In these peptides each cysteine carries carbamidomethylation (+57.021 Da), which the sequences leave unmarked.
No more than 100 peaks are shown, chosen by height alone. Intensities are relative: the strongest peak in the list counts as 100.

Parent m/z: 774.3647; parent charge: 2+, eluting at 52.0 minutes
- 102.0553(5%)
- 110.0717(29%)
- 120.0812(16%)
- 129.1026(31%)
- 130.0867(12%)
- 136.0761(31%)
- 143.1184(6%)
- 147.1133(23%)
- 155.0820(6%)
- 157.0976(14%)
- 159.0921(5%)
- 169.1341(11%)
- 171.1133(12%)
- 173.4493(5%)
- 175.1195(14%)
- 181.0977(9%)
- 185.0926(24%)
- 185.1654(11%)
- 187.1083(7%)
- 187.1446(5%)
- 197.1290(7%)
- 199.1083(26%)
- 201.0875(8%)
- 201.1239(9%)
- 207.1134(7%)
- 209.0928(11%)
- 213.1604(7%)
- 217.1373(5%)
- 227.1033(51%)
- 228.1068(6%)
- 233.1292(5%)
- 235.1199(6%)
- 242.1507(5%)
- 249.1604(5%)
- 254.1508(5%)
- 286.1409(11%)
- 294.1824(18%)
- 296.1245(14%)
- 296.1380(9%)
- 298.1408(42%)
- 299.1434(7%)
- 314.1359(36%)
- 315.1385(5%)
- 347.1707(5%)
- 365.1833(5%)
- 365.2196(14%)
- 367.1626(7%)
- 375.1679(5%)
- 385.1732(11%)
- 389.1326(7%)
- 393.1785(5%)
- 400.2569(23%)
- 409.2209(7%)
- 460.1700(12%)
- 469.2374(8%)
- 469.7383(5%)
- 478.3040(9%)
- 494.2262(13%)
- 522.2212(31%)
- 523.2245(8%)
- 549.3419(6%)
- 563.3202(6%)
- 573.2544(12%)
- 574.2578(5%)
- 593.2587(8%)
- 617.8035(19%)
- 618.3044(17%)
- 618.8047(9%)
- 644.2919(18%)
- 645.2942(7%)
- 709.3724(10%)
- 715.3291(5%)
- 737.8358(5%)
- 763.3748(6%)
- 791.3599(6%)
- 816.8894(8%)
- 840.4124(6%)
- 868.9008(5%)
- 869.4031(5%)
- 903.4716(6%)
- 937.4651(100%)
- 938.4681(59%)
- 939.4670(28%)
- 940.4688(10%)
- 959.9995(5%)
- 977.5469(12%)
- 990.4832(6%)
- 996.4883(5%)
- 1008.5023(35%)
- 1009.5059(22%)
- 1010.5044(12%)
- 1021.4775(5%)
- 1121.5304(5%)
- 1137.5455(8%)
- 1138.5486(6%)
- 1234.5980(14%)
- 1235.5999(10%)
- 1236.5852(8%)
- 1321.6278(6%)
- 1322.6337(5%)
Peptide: EPSPEAPMCALAFK
Certainty: 99%
Runners-up: n/a
Chemical formula: C68H106N16O21S2 | Theoretical neutral mass: 1546.7160 Da | Explained intensity: 70% | Residues the ladder does not order: E1-P2
Peak identities: a1 (102.0553), imm. F (120.0812), y1-H2O (129.1026), y1-NH3 (130.0867), y1 (147.1133), internal PS-CO (157.0976), internal PS (185.0926), a2 (199.1083), internal EA (201.0875), b2-H2O (209.0928), b2 (227.1033), b2 13C (228.1068), a3 (286.1409), y2 (294.1824), b3-H2O (296.1245), internal PEA (298.1408), internal PEA 13C (299.1434), b3 (314.1359), b3 13C (315.1385), y3 (365.2196), internal SPEA (385.1732), internal PMC (389.1326), b4-H2O (393.1785), internal APMC (460.1700), y8++ (469.2374), y8++ 13C (469.7383), y4 (478.3040), b5-H2O (522.2212), b5-H2O 13C (523.2245), y5 (549.3419), internal PMCAL (573.2544), internal PMCAL 13C (574.2578), b6-H2O (593.2587), y11++ (617.8035), y11++ 13C (618.3044), y11++ 13C2 (618.8047), internal PMCALA (644.2919), internal PMCALA 13C (645.2942), y6 (709.3724), y7 (840.4124), y8 (937.4651), y8 13C (938.4681), y8 13C2 (939.4670), y8 13C3 (940.4688), y9 (1008.5023), y9 13C (1009.5059), y9 13C2 (1010.5044), y10 (1137.5455), y10 13C (1138.5486), y11 (1234.5980), y11 13C (1235.5999), y12 (1321.6278), y12 13C (1322.6337)

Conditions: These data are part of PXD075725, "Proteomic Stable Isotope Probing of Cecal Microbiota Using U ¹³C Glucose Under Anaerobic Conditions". Proteolytic enzyme: trypsin. Peptides were fragmented with HCD and the spectra were recorded on Orbitrap Fusion Lumos.